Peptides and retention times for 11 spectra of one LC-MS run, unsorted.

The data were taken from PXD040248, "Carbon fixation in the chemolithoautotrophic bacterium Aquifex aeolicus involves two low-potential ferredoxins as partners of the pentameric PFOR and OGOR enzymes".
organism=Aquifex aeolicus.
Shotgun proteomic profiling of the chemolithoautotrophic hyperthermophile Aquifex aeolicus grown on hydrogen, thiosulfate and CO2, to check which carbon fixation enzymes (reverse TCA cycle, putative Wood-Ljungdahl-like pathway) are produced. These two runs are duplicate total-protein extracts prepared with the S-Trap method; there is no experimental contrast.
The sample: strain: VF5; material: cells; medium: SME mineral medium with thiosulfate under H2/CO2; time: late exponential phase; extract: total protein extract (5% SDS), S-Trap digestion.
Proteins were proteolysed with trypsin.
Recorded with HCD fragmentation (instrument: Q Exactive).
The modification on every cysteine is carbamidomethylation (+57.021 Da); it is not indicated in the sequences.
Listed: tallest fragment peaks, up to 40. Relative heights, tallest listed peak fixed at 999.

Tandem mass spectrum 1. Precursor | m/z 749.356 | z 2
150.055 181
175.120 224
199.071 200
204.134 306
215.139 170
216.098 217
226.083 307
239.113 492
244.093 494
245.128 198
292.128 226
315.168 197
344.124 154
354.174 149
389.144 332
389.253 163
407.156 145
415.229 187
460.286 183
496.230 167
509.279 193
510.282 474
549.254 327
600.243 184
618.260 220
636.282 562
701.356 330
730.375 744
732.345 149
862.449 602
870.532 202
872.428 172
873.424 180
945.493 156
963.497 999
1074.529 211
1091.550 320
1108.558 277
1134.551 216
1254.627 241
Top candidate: ENYQTLLSSEEGK (firm, 99%)
Matched peaks: y2 (204.13), y5 (549.25), y6 (636.28), y8 (862.45), y9 (963.50), y10 (1091.55), y11 (1254.63), b2 (244.09), b3 (407.16), y3-H2O (315.17), y7-NH3 (732.35), y9-H2O (945.49), y10-NH3 (1074.53), b2-H2O (226.08), b3-H2O (389.14), a2 (216.10), TL internal (215.14), YQ internal (292.13)
Elution time: 86.5 minutes

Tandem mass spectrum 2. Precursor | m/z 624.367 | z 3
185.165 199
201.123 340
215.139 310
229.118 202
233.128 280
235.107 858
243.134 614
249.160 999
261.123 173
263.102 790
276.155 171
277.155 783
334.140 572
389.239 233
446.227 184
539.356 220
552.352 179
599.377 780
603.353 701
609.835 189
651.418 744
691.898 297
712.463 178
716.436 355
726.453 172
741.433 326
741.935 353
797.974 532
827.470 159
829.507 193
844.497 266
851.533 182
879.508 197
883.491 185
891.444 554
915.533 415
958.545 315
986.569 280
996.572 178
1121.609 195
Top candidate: IYLVGDKEQIIPILEK (firm, 99%)
Matched peaks: y2 (276.16), y3 (389.24), y5 (599.38), y6 (712.46), y12 2+ (691.90), y13 2+ (741.43), y14 2+ (797.97), y15 2+ (879.51), b2 (277.16), b13 2+ (741.94), a2 (249.16)
Likely co-fragmented peptide: DFAAQLPM(ox)VLK (2+, m/z 624.84): b2 (263.10), b3 (334.14), y5 (603.35), y6 (716.44), y7 (844.50), y8 (915.53), y9 (986.57)
Elution time: 128.6 minutes

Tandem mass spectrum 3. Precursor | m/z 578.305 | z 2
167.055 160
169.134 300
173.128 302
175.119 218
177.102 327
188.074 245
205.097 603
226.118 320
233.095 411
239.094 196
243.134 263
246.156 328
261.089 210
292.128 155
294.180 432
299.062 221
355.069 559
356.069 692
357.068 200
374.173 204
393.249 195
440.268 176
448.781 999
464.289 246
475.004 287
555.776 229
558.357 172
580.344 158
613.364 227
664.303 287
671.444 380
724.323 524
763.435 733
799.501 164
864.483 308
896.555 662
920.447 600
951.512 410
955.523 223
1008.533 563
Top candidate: FGSTGEIAVFK (firm, 99%)
Matched peaks: y2 (294.18), y3 (393.25), y4 (464.29), y7 (763.44), y8 (864.48), y9 (951.51), y10 (1008.53), b2 (205.10), b3 (292.13), a2 (177.10)
Elution time: 95.1 minutes

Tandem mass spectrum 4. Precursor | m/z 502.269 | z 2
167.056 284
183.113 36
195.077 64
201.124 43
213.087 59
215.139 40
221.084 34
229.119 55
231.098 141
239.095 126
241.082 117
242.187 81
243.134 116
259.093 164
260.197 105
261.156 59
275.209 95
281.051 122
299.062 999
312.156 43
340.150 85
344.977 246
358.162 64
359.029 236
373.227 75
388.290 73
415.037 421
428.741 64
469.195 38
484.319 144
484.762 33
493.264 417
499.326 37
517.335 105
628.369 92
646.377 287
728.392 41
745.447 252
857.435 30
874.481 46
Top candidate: EEVEELKK (firm, 99%)
Matched peaks: y2 (275.21), y3 (388.29), y4 (517.34), y5 (646.38), y6 (745.45), y6 2+ (373.23), b2 (259.09), b3 (358.16), y4-H2O (499.33), y5-H2O (628.37), y7-H2O 2+ (428.74), b2-H2O (241.08), b3-H2O (340.15), b4-H2O (469.20), a2 (231.10), parent-H2O 2+ (493.26)
Elution time: 14.8 minutes

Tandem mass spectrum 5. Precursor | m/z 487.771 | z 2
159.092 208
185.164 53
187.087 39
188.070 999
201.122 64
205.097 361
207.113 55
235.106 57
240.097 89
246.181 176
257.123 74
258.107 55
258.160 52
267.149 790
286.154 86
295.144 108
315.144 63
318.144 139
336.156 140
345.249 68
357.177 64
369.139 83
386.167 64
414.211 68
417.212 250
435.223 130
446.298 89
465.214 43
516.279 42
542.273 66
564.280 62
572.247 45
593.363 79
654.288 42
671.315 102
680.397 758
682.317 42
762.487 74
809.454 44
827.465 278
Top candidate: FFSFTVVK (firm, 99%)
Matched peaks: y2 (246.18), y3 (345.25), y4 (446.30), y5 (593.36), y6 (680.40), y7 (827.47), b2 (295.14), y7-H2O (809.45), a2 (267.15), SFT-H2O internal (318.14), SFT internal (336.16), SFTV internal (435.22)
Elution time: 116.2 minutes

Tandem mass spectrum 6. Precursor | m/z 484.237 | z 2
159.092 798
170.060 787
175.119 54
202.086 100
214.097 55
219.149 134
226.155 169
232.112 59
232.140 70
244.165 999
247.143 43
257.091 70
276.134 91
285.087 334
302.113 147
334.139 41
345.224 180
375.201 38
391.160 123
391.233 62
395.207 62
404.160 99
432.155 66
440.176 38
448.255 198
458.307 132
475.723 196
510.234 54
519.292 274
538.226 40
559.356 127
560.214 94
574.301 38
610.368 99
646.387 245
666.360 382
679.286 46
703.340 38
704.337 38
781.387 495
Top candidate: WDFAGFPK (firm, 99%)
Matched peaks: y2 (244.17), y3 (391.23), y4 (448.26), y5 (519.29), y6 (666.36), y7 (781.39), b2 (302.11), y2-H2O (226.16), parent-NH3 2+ (475.72), FAG internal (276.13), DFA internal (334.14), DFAG internal (391.16), immonium W (159.09)
Likely co-fragmented peptide: FVQAGAEVSTLLGR (3+, m/z 483.27): y1 (175.12), y2 (232.14), b2 (247.14), y3 (345.22), b3 (375.20), y4 (458.31), y5 (559.36), b6 (574.30), y6 (646.39), b7 (703.34)
Elution time: 120.7 minutes

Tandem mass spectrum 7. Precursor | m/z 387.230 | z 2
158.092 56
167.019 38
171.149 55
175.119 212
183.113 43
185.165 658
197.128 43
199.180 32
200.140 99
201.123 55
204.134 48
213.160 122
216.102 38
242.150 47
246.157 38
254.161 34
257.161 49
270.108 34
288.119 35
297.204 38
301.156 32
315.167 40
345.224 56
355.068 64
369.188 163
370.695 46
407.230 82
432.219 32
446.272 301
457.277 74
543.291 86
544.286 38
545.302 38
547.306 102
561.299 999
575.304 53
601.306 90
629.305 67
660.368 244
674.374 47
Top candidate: LVDTAVR (firm, 99%)
Matched peaks: y1 (175.12), y3 (345.22), y4 (446.27), y5 (561.30), y6 (660.37), b2 (213.16), y1-NH3 (158.09), y2-NH3 (257.16), y5-H2O (543.29), a2 (185.17), DTA-H2O internal (270.11), DTA internal (288.12)
Elution time: 25.5 minutes

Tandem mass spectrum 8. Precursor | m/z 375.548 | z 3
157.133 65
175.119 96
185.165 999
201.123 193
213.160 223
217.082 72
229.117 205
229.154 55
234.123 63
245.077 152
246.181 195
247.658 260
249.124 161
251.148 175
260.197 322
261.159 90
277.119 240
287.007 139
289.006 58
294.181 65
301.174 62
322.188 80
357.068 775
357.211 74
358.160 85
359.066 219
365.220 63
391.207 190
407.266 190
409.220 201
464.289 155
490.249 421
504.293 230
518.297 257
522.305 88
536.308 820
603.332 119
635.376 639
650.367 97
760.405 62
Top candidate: ALHSILDEVK (firm, 99%)
Matched peaks: y2 (246.18), y4 (490.25), y5 (603.33), b3 (322.19), b4 (409.22), b5 (522.31), b6 (635.38), y2-NH3 (229.15), y3-H2O (357.21), y9-H2O 2+ (518.30), b4-H2O (391.21), b5-H2O (504.29), a2 (157.13), LDE internal (358.16)
Elution time: 77.9 minutes

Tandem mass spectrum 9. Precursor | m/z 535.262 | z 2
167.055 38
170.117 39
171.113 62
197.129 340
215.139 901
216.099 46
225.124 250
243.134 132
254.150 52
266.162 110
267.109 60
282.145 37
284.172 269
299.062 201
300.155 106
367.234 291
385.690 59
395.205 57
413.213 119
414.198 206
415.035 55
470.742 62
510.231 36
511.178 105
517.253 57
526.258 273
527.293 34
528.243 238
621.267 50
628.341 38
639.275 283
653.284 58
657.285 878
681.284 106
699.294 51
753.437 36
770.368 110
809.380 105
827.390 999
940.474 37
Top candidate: ELGIEDEHK (firm, 99%)
Matched peaks: y2 (284.17), y3 (413.21), y4 (528.24), y5 (657.29), y6 (770.37), y6 2+ (385.69), y7 (827.39), y7 2+ (414.20), y8 (940.47), y8 2+ (470.74), b2 (243.13), b3 (300.16), y2-H2O (266.16), y3-H2O (395.21), y4-H2O (510.23), y5-H2O (639.28), y7-H2O (809.38), b2-H2O (225.12), b3-H2O (282.15), a2 (215.14), parent-H2O 2+ (526.26), LG internal (171.11), EH internal (267.11), EDEH internal (511.18)
Elution time: 26.9 minutes

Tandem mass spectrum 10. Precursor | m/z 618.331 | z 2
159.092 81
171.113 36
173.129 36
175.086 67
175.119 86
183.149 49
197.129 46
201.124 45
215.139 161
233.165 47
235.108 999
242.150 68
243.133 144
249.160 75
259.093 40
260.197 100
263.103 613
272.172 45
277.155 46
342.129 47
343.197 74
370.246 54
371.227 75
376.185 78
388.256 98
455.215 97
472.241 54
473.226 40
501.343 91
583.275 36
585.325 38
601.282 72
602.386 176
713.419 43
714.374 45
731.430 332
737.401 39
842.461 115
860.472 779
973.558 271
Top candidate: DFIEETLQIK (firm, 99%)
Matched peaks: y2 (260.20), y3 (388.26), y4 (501.34), y5 (602.39), y6 (731.43), y7 (860.47), y8 (973.56), b2 (263.10), b3 (376.19), y3-H2O (370.25), y3-NH3 (371.23), y6-H2O (713.42), y7-H2O (842.46), a2 (235.11), TL-H2O internal (197.13), TL internal (215.14), LQ internal (242.15), IE internal (243.13), EE internal (259.09), TLQ internal (343.20), ETLQ internal (472.24), IEET internal (473.23)
Elution time: 128.7 minutes

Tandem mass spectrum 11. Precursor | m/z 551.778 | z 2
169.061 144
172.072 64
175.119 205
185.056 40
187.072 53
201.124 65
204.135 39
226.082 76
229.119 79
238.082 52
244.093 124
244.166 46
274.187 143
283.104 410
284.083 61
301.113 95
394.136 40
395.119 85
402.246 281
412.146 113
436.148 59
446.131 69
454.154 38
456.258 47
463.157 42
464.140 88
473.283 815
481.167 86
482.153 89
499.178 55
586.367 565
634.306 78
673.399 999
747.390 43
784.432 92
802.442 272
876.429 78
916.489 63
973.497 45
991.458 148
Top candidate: EGNESLAQVR (firm, 99%)
Matched peaks: y1 (175.12), y2 (274.19), y3 (402.25), y4 (473.28), y5 (586.37), y6 (673.40), y7 (802.44), y8 (916.49), y9 (973.50), b2 (187.07), b3 (301.11), y4-NH3 (456.26), y7-H2O (784.43), b2-H2O (169.06), b3-H2O (283.10), b4-H2O (412.15), b5-H2O (499.18), GN internal (172.07), SL internal (201.12), NE-H2O internal (226.08), NE internal (244.09)
Likely co-fragmented peptide: IDELTEEQK (2+, m/z 552.77): b2 (229.12), y5 (634.31), y6 (747.39), y7 (876.43), y8 (991.46)
Elution time: 35.4 minutes